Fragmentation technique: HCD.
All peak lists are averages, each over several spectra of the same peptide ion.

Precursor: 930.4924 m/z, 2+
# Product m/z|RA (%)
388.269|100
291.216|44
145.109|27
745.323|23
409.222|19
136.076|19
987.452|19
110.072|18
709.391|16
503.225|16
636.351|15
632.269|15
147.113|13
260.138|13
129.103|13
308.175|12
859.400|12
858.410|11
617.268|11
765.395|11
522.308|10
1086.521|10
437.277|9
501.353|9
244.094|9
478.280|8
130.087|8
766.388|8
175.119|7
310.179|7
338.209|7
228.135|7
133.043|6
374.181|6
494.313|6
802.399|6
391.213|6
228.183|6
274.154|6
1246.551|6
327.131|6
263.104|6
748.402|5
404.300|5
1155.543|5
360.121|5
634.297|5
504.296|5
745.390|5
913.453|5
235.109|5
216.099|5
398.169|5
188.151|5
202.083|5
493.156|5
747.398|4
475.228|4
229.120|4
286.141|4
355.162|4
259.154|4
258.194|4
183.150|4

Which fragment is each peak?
{"y1 +K(+144.10)": 291.216, "y2 +P": 388.269, "y3 +I": 501.353, "y6++ +VC(+57.02)L": 437.277, "b1 +(+144.10)-D": 260.138, "b2 +N": 374.181, "b3 +E": 503.225, "b4 +N": 617.268, "b5 +Q": 745.323, "b6 +L": 858.410, "b7 +E": 987.452, "b8 +V": 1086.521, "b9 +C(+57.02)": 1246.551, "a3": 475.228, "internal NE-CO": 216.099, "internal EV": 229.120, "internal NE": 244.094, "immonium C(cam)": 133.043, "tag ion": 145.109, "b6 M+1": 859.400}

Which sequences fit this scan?
(+144.10)-DNENQLEVC(+57.02)LIPK(+144.10)
Estimated confidence: secure, 99%

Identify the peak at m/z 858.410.
That peak, m/z 858.410, is b6: the first 6 residues (DNENQL), charge 1+.

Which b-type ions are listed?
b1, b2, b3, b4, b5, b6, b7, b8 and b9.